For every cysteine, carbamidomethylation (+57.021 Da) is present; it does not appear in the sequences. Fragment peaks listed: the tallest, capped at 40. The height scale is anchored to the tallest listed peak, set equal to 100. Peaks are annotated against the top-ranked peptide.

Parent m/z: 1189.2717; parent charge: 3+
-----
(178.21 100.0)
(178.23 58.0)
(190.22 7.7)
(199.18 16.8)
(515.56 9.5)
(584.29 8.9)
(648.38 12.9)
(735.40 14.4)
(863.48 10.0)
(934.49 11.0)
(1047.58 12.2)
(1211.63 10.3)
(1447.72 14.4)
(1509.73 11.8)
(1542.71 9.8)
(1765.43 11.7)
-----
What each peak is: 648.38: y5 | 735.40: y6 +S | 934.49: y8 +AQ | 1047.58: y9 +L | 1447.72: y25^2+ | 199.18: a2
Top hit: IISAASEGGANVFTVSYFK[GG]NNAYLAQSPQLYK - about even, 60%; alternatively another sequence or form - about even, 40%
Measured neutral mass: 3564.793 Da

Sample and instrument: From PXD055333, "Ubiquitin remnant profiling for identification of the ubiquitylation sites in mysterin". Derived from Homo sapiens. Sample conditions: strain: HEK293T; material: cells; genotype: mysterin ATPase mutant (K2426A/K2775A) overexpression; extract: K-ε-GG ubiquitin remnant peptide enrichment. The digesting enzyme was trypsin. The spectra come from Orbitrap Fusion Lumos, and fragmentation was by HCD.